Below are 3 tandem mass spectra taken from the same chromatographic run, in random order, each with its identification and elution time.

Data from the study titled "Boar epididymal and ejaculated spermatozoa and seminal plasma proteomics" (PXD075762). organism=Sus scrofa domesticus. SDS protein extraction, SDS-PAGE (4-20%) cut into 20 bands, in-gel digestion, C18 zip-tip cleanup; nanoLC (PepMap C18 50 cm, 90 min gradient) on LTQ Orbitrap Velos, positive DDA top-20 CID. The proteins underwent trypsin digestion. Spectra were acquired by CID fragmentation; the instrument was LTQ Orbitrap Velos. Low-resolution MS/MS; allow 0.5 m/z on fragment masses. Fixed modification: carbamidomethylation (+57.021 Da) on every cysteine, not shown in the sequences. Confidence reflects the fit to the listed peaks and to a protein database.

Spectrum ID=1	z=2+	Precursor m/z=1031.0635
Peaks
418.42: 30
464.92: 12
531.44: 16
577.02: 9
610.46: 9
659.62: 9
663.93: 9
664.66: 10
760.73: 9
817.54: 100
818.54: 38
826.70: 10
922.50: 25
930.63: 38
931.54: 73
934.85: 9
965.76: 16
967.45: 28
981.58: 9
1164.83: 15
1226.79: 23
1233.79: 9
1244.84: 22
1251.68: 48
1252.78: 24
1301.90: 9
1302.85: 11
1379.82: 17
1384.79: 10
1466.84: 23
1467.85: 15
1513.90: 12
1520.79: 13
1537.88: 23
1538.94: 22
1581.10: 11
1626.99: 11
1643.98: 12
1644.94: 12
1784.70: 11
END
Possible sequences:
1. ISPLLASQSM[Oxidation]SIGTQIGTLK | confident
Annotation:
y8	817.54
y12	1251.68
y8 isotope	818.54
y9	930.63
y4	418.42
y12 isotope	1252.78
b12-18	1226.79
y15	1537.88
y14	1466.84
y15 isotope	1538.94
b12	1244.84
y13	1379.82
y19-18(2+)	965.76
y5	531.44
y14 isotope	1467.85
y11	1164.83
y15-17	1520.79
b15-17	1513.90
b16 isotope	1644.94
b16	1643.98
b16-17	1626.99
b14-18	1384.79
b13	1301.90
y6	659.62
y12-18	1233.79
y7 or y15-18(2+)	760.73
Retention time: 64.2 min

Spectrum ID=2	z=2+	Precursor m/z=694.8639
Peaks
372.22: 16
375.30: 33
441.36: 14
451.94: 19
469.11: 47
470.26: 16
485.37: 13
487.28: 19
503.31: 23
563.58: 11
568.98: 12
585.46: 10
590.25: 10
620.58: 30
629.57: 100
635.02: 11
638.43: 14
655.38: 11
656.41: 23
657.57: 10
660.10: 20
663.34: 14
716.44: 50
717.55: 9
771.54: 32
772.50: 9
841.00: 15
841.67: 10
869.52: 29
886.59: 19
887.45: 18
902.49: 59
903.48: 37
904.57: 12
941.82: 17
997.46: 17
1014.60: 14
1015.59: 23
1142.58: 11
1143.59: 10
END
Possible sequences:
1. SANTLWNVQKDL | confident
Annotation:
b11(2+)	629.57
y7	902.49
y6	716.44
y7 isotope	903.48
y3	375.30
b8-17	869.52
y8	1015.59
y4	503.31
b6-17	656.41
b8	886.59
b5	487.28
y7(2+)	451.94
b9	1014.60
y4-18	485.37
b6-18	655.38
b10	1142.58
b6-17 isotope	657.57
y5-17	585.46
y6 isotope	717.55
Retention time: 59.3 min

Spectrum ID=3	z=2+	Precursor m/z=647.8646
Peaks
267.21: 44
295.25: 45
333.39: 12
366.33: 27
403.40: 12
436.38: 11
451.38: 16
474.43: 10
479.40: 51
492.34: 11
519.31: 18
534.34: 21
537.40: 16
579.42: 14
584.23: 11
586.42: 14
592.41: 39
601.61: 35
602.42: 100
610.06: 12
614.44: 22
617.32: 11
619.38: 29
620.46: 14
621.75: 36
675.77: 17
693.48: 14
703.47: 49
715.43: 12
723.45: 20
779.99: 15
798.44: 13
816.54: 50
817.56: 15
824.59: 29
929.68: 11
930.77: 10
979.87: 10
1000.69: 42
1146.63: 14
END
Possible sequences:
1. FFALLTPTWKA | confident
Annotation:
y5	602.42
b4	479.40
y7	816.54
y6	703.47
b2	295.25
a2	267.21
y9	1000.69
b5	592.41
b3	366.33
a4	451.38
y7 isotope	817.56
b6	693.48
y8	929.68
Retention time: 78.4 min